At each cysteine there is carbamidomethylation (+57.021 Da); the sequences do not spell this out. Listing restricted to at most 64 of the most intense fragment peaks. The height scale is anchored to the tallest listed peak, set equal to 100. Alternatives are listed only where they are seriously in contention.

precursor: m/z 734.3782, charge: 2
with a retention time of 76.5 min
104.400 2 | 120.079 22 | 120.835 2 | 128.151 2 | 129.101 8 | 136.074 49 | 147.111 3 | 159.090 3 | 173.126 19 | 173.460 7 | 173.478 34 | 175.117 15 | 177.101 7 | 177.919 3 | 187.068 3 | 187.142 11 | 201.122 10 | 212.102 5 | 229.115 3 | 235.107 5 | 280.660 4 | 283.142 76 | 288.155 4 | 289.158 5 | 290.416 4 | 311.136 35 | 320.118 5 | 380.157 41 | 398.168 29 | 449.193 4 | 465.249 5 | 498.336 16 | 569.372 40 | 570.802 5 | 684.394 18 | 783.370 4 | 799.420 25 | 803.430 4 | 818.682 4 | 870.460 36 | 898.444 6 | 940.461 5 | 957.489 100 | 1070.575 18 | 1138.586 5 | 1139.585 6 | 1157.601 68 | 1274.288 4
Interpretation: YFSISADDAPIIR (very high, 99%)
PTMs: none | Molecular formula: C67H102N16O21 | Bond coverage: 9 of 12 | Taxon: Labeo rohita | Measured neutral mass: 1466.742 Da
Peak labels: 175.117 -> y1, 498.336 -> y4, 569.372 -> y5, 684.394 -> y6, 799.420 -> y7, 870.460 -> y8, 957.489 -> y9, 1070.575 -> y10, 1157.601 -> y11, 311.136 -> b2, 398.168 -> b3, 940.461 -> y9-NH3, 1139.585 -> y11-H2O, 380.157 -> b3-H2O, 283.142 -> a2, 173.126 -> internal SI-CO, 187.068 -> internal AD, 201.122 -> internal SI, 235.107 -> internal FS, 288.155 -> internal SIS, 120.079 -> imm(F), 136.074 -> imm(Y)

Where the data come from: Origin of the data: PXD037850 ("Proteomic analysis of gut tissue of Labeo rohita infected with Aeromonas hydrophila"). Organism of origin: Labeo rohita. The sample: material: intestine tissue; treatment: vehicle (PBS injection); time: 48 hours post infection. Cleaved with trypsin. Data were collected with HCD fragmentation on Orbitrap Fusion.